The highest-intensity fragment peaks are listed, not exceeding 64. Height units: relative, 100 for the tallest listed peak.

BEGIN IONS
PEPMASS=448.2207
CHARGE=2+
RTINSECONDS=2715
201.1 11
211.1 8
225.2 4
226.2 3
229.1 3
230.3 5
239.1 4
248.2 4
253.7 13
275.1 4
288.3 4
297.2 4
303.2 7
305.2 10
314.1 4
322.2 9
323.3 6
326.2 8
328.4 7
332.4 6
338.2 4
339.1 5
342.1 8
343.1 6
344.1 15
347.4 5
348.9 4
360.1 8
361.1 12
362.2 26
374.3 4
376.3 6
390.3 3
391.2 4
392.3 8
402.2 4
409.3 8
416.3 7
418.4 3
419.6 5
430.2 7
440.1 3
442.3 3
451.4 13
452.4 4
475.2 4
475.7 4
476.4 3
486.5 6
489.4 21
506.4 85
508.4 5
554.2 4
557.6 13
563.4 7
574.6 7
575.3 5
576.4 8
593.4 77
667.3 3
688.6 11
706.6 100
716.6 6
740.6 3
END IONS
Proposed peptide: (ac)-M(ox)ISPSFR
Assignment confidence: 0.50
Also possible: (ac)-M(ox)LSPSFR (0.45)
Assignments (best match):
322.2  y2
409.3  y3
506.4  y4
253.7  y4²⁺
593.4  y5
706.6  y6
303.2  b2
390.3  b3
305.2  y2-NH3
392.3  y3-NH3
489.4  y4-NH3
576.4  y5-NH3
688.6  y6-H2O
362.2  a3

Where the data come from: The sample analysed here came from Mus musculus. Sample conditions: material: cerebellum; tmt mix: wild type and Fmr1 knockout. Cleavage enzyme: trypsin. Mass spectrometer: Orbitrap Eclipse. Fragmentation method: HCD. Low-resolution MS/MS; allow 0.5 m/z on fragment masses.